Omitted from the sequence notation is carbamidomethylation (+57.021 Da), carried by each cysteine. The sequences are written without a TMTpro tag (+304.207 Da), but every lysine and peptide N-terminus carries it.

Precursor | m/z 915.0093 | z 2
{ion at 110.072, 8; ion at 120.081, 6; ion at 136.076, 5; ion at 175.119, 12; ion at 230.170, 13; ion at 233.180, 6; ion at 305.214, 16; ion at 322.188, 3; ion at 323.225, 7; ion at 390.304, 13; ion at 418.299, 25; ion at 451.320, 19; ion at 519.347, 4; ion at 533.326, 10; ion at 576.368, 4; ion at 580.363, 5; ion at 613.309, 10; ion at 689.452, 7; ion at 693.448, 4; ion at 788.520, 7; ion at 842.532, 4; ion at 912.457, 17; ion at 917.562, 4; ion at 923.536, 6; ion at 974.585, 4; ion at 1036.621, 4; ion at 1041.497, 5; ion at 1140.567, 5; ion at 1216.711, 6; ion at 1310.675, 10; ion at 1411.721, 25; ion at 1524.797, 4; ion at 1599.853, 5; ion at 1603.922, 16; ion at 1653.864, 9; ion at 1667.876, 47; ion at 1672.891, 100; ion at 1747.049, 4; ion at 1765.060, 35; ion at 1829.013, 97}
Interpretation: ITGLVEGLEYQFR (0.99)
Modified residues: only the fixed ones
Elemental formula: C78[13C]7H134N18[15N]2O24
Monoisotopic mass: 1828.0055 Da
Share of listed intensity explained: 48%
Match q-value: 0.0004
Protein match: Titin (TTN, A0A9F5I8Y1)
Protein positions: 28195-28207
Taxon: Python bivittatus
Precursor neutral mass: 1828.004 Da
Order not shown by the fragments: L8-E9, Y10-Q11
Peak assignments:
- immonium F, 120.08
- immonium Y, 136.08
- y1, 175.12
- cleaved tag, 305.21
- y2, 322.19
- a1, 390.30
- b1, 418.30
- b2, 519.35
- b3, 576.37
- y4, 613.31
- b4, 689.45
- b5, 788.52
- y7, 912.46
- b6, 917.56
- b7, 974.59
- y8, 1041.50
- y9, 1140.57
- b9, 1216.71
- y11, 1310.68
- y12, 1411.72
- p, 1829.01

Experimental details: The sample was taken from Python bivittatus. The digest was prepared with trypsin. Run on Q Exactive HF-X. Peaks come from MaxQuant's processed lists, in which most multiply charged fragments are given as 1+.